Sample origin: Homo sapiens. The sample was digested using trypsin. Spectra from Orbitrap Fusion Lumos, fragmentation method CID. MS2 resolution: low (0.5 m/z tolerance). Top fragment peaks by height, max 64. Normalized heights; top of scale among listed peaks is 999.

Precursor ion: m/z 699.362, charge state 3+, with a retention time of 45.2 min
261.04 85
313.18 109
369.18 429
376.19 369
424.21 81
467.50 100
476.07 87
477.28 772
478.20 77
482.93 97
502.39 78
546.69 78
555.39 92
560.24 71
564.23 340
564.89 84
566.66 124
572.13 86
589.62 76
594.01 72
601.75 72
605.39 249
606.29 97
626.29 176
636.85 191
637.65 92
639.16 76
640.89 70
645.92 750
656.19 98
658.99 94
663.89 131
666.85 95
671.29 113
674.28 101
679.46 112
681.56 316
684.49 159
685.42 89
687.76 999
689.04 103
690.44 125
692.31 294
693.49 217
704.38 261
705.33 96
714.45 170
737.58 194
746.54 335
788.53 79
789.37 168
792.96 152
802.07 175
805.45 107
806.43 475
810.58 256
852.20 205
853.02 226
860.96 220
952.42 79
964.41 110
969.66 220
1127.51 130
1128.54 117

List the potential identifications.
SDSGK[+229.1629]PYYYNSQTK[+229.1629]
ID confidence: 99%

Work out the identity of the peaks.
y1 = 376.19, y2 = 477.28, y3 = 605.39, y4 = 692.31, y5 = 806.43, y7++ = 566.66, b5 = 704.38, b7 = 964.41, b7++ = 482.93, b8 = 1127.51, b8++ = 564.23, b9++ = 645.92, b11++ = 746.54, b12++ = 810.58, b13++ = 860.96, y5-H2O = 788.53, y5-NH3 = 789.37, y6-NH3 = 952.42, b8-H2O++ = 555.39, b9-H2O++ = 636.85, y2 isotope = 478.20, y3 isotope = 606.29, b5 isotope = 705.33, b8 isotope = 1128.54

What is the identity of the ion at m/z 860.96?
That peak, m/z 860.96, is b13++: the first 13 residues (SDSGKPYYYNSQT), charge 2+.